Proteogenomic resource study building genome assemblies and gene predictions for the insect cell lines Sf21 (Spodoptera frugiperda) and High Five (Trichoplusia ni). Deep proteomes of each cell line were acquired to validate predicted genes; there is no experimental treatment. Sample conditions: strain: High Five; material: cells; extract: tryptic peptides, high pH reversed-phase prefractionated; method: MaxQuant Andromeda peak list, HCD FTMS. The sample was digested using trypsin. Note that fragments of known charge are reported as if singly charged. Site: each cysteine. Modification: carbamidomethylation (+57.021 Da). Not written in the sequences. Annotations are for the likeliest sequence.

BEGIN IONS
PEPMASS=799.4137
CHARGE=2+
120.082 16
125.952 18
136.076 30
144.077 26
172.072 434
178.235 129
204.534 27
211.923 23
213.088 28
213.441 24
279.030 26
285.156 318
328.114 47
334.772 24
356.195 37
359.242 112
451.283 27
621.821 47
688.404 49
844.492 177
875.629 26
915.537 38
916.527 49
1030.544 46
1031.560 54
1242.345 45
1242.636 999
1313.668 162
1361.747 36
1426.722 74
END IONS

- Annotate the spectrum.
  y_3 +ALR: 359.24
y_6 +TLD: 688.40
y_8 +GV: 844.49
y_9 +A: 915.54
y_10 +D: 1030.54
y_12 +PD: 1242.64
y_12(2+): 621.82
y_13 +A: 1313.67
b_1 +[+43.0058]-Q: 172.07
b_2 +I: 285.16
b_3 +A: 356.20
a_1: 144.08
int PD: 213.09
int PDD: 328.11

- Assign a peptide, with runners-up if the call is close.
  #1 [+43.0058]-QIAPDDAGVTLDALR (fairly confident, 90%)

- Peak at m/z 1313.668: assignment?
  It is y_13 at m/z 1313.668: the last 13 residues (APDDAGVTLDALR), charge 1+.

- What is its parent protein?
  Plastin-3 (LOC113498282, A0A7E5W093, Trichoplusia ni), residues 318 to 332.